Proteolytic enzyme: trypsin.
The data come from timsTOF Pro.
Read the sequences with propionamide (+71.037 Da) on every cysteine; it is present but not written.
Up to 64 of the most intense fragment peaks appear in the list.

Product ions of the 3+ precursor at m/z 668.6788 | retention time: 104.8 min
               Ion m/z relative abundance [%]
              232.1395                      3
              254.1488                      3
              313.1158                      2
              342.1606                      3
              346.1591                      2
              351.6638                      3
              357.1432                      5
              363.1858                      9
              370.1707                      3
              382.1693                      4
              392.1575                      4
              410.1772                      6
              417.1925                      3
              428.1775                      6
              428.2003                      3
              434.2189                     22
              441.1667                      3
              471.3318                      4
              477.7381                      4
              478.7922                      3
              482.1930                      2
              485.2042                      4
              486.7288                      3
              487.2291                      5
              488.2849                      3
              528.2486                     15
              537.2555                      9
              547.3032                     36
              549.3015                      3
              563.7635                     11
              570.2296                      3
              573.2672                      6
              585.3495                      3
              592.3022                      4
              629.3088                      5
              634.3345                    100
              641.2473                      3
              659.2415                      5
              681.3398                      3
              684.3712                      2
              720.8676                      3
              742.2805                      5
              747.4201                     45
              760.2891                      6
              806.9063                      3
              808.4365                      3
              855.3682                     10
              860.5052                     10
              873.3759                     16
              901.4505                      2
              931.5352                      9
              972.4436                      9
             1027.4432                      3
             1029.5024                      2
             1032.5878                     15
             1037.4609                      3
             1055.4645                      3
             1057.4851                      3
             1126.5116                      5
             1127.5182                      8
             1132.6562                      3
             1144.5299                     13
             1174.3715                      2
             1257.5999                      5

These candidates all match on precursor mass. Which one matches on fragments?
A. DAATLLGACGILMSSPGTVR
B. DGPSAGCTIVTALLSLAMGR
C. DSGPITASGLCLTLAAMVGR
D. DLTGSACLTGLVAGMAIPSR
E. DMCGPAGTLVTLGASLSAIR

B, peptide DGPSAGCTIVTALLSLAMGR. b and y ions with a match: 0 for A, 18 for B, 3 for C, 0 for D and 0 for E.

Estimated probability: 99%
Ions assigned:
232.1395: y2
346.1591: y3-17
357.1432: b4
363.1858: y3
417.1925: y4-17
428.1775: b5
434.2189: y4
485.2042: b6
547.3032: y5
634.3345: y6
659.2415: b7
742.2805: b8-18
747.4201: y7
760.2891: b8
855.3682: b9-18
860.5052: y8
873.3759: b9
931.5352: y9
972.4436: b10
1032.5878: y10
1055.4645: b11-18
1126.5116: b12-18
1144.5299: b12
1257.5999: b13